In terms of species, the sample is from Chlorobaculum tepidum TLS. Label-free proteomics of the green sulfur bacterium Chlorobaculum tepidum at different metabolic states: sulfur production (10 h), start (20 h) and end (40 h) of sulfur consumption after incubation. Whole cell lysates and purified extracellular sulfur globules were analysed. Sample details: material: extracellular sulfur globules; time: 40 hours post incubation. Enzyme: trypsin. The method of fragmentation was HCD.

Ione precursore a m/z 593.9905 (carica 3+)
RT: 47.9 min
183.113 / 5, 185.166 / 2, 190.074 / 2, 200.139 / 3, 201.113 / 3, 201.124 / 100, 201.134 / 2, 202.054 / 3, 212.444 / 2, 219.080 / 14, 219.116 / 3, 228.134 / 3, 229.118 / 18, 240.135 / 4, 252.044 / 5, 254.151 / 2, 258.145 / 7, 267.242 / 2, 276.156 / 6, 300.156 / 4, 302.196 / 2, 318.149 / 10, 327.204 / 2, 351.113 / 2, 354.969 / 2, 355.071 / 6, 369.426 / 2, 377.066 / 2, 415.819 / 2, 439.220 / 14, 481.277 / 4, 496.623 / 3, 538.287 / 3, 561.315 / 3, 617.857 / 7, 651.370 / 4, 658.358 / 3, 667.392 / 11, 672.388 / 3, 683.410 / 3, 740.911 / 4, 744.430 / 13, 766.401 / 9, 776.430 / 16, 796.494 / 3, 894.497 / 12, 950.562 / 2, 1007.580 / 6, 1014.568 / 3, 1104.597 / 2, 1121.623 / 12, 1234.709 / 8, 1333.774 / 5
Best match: DIAM[Oxidation]VLNIKDLVYEK
Estimated probability: 0.99
Alternative assignments: none
Calculated monoisotopic mass: 1778.9488 Da; Precursor error: +0.5 ppm; Cleavages seen: 12 of 14; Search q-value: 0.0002; Species: Chlorobaculum tepidum; Measured neutral mass: 1778.950 Da; Stretches of unproven order: D1-I2, E14-K15
Fragment ions:
276.156	y2
439.220	y3
538.287	y4
651.370	y5
766.401	y6
894.497	y7
1007.580	y8
1121.623	y9
561.315	y9 2+
1234.709	y10
617.857	y10 2+
1333.774	y11
667.392	y11 2+
740.911	y12 2+
776.430	y13 2+
229.118	b2
300.156	b3
1014.568	b9
258.145	y2-H2O
1104.597	y9-NH3
744.430	y13-CH4SO 2+
201.124	a2
200.139	int LN-CO
219.080	int AM[Oxidation]
228.134	int LN
318.149	int AM[Oxidation]V
327.204	int VLN